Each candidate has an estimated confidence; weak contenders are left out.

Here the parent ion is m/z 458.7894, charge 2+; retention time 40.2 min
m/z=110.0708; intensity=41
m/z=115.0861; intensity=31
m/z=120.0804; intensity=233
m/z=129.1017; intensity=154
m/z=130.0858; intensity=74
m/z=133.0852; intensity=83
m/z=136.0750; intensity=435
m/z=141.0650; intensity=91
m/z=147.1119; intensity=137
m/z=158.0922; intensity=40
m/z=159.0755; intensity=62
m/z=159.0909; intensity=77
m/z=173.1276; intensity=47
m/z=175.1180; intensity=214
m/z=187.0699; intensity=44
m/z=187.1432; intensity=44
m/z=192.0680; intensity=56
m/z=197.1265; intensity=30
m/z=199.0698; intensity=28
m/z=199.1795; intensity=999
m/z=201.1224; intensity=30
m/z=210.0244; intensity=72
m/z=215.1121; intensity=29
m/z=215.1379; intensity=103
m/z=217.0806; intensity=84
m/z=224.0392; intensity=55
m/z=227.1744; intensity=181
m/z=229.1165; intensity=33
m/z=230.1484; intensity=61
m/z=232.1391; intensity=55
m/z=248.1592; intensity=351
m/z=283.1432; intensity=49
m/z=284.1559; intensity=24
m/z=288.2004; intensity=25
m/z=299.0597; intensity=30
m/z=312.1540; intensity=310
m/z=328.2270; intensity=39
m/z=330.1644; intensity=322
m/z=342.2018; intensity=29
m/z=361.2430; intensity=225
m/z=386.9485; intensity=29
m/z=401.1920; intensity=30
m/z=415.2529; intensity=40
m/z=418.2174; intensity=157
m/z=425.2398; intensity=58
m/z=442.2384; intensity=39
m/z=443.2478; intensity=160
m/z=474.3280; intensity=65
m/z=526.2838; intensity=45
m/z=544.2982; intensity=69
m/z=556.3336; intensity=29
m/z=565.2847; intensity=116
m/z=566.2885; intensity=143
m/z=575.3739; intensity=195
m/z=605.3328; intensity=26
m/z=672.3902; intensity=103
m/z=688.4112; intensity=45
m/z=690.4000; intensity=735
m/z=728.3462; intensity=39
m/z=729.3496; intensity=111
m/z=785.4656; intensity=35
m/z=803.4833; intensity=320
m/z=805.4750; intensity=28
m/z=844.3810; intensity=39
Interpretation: LLDTLLTK (very high)
Modifications: none
Molecular formula: C42H77N9O13
Calculated monoisotopic mass: 915.5641 Da
Mass error: +0.2 ppm
Matched intensity: 64%
Bonds covered: 7 of 7
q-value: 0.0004
Precursor neutral mass: 915.564 Da
Order not shown by the fragments: none
Interpreted peaks:
m/z=110.0708; intensity=41; id=unassigned
m/z=115.0861; intensity=31; id=unassigned
m/z=120.0804; intensity=233; id=unassigned
m/z=129.1017; intensity=154; id=y1-H2O
m/z=130.0858; intensity=74; id=y1-NH3
m/z=133.0852; intensity=83; id=unassigned
m/z=136.0750; intensity=435; id=unassigned
m/z=141.0650; intensity=91; id=unassigned
m/z=147.1119; intensity=137; id=y1
m/z=158.0922; intensity=40; id=unassigned
m/z=159.0755; intensity=62; id=unassigned
m/z=159.0909; intensity=77; id=unassigned
m/z=173.1276; intensity=47; id=unassigned
m/z=175.1180; intensity=214; id=unassigned
m/z=187.0699; intensity=44; id=unassigned
m/z=187.1432; intensity=44; id=internal TL-CO
m/z=192.0680; intensity=56; id=unassigned
m/z=197.1265; intensity=30; id=internal TL-H2O
m/z=199.0698; intensity=28; id=internal DT-H2O
m/z=199.1795; intensity=999; id=a2
m/z=201.1224; intensity=30; id=internal LD-CO
m/z=210.0244; intensity=72; id=unassigned
m/z=215.1121; intensity=29; id=unassigned
m/z=215.1379; intensity=103; id=internal TL
m/z=217.0806; intensity=84; id=internal DT
m/z=224.0392; intensity=55; id=unassigned
m/z=227.1744; intensity=181; id=b2
m/z=229.1165; intensity=33; id=internal LD
m/z=230.1484; intensity=61; id=y2-H2O
m/z=232.1391; intensity=55; id=unassigned
m/z=248.1592; intensity=351; id=y2
m/z=283.1432; intensity=49; id=unassigned
m/z=284.1559; intensity=24; id=unassigned
m/z=288.2004; intensity=25; id=unassigned
m/z=299.0597; intensity=30; id=unassigned
m/z=312.1540; intensity=310; id=internal LDT-H2O
m/z=328.2270; intensity=39; id=unassigned
m/z=330.1644; intensity=322; id=internal LDT
m/z=342.2018; intensity=29; id=b3
m/z=361.2430; intensity=225; id=y3
m/z=386.9485; intensity=29; id=unassigned
m/z=401.1920; intensity=30; id=unassigned
m/z=415.2529; intensity=40; id=a4
m/z=418.2174; intensity=157; id=unassigned
m/z=425.2398; intensity=58; id=b4-H2O
m/z=442.2384; intensity=39; id=unassigned
m/z=443.2478; intensity=160; id=b4
m/z=474.3280; intensity=65; id=y4
m/z=526.2838; intensity=45; id=unassigned
m/z=544.2982; intensity=69; id=unassigned
m/z=556.3336; intensity=29; id=b5
m/z=565.2847; intensity=116; id=unassigned
m/z=566.2885; intensity=143; id=unassigned
m/z=575.3739; intensity=195; id=y5
m/z=605.3328; intensity=26; id=unassigned
m/z=672.3902; intensity=103; id=y6-H2O
m/z=688.4112; intensity=45; id=unassigned
m/z=690.4000; intensity=735; id=y6
m/z=728.3462; intensity=39; id=unassigned
m/z=729.3496; intensity=111; id=unassigned
m/z=785.4656; intensity=35; id=y7-H2O
m/z=803.4833; intensity=320; id=y7
m/z=805.4750; intensity=28; id=unassigned
m/z=844.3810; intensity=39; id=unassigned

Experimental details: The peptides result from digestion with trypsin. Instrument of acquisition: Q Exactive HF.